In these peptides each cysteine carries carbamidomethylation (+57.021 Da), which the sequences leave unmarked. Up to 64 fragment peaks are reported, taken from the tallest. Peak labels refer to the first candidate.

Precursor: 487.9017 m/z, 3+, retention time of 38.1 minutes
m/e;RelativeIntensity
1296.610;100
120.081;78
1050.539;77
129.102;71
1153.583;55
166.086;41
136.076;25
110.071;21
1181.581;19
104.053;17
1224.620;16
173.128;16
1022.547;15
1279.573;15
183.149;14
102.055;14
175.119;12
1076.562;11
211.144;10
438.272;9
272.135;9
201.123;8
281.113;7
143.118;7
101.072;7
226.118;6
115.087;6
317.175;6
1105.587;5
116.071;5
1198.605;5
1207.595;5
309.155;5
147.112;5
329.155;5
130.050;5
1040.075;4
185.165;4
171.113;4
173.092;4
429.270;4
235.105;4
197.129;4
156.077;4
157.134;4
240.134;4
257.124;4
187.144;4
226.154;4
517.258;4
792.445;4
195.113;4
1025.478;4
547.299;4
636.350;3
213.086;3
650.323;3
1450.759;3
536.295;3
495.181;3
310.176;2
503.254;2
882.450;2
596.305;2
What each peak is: {"104.053": "immonium M", "120.081": "immonium F", "156.077": "b3-H2O 2+", "166.086": "y1", "183.149": "int(PL-CO)", "195.113": "int(PP)", "211.144": "int(PL)", "272.135": "b2", "281.113": "y2", "329.155": "b3", "517.258": "b10-NH3 2+", "636.350": "b6", "792.445": "b7", "1022.547": "a10", "1050.539": "b10", "1153.583": "a11", "1181.581": "b11", "1279.573": "b12-NH3", "1296.610": "b12"}
Peptide call: RDGPPLRGSNMDF
ID confidence: 99%
Backbone bonds with an ion: 7 of 12; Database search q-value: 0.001; Precursor neutral mass: 1460.683 Da; Residues whose order the peaks leave open: R1-D2, P4-L6, G8-N10

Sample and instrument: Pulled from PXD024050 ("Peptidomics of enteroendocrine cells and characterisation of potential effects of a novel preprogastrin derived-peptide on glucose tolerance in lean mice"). Sample source (organism): Mus musculus. The workflow contained no protease digestion step. Which instrument? Q Exactive.